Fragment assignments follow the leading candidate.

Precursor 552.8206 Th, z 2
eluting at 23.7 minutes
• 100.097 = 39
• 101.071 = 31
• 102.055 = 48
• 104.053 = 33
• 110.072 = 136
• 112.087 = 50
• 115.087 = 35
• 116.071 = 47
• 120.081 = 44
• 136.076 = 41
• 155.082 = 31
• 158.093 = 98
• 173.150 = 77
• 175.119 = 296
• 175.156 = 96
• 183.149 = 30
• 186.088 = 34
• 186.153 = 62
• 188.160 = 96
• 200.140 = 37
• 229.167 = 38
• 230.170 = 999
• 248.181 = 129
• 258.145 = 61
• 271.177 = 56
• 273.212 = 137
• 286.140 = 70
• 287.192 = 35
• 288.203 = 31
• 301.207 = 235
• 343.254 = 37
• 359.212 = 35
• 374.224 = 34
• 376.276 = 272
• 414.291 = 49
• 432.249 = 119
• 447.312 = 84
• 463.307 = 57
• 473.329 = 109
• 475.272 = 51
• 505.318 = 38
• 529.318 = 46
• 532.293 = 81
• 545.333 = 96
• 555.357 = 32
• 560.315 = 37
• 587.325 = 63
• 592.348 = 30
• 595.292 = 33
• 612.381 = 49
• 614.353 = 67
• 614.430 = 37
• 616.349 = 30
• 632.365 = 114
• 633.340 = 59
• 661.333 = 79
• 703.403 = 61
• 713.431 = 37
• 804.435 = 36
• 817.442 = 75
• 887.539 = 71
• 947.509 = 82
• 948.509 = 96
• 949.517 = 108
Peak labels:
175.12	y(1) +R
288.20	y(2) +I
560.32	y(5) +SAN
804.44	y(7) +ML
301.21	b(1) +[TMT6plex]-A
432.25	b(2) +M
545.33	b(3) +L
632.37	b(4) +S
703.40	b(5) +A
817.44	b(6) +N
158.09	y(1)-NH3
271.18	y(2)-NH3
614.35	b(4)-H2O
273.21	a(1)
104.05	imm(M)
112.09	imm(R-NH3)
230.17	tag ion
Proposed sequence: [TMT6plex]-AMLSANIR 60% or [TMT6plex]-AMLSANLR 40%
Observed mass: 1103.627 Da
Another precursor seems to contribute: [TMT6plex]-GSTGEQGPTGPLGLR [z=3] - b(2) 374.22, b(3) 475.27, b(4) 532.29, y(5) 555.36, y(6) 612.38, b(5) 661.33, y(7) 713.43

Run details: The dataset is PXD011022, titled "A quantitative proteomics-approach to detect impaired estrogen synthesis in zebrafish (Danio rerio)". The specimen is from Danio rerio. Digestion protease: trypsin. The instrument in this experiment was Q Exactive.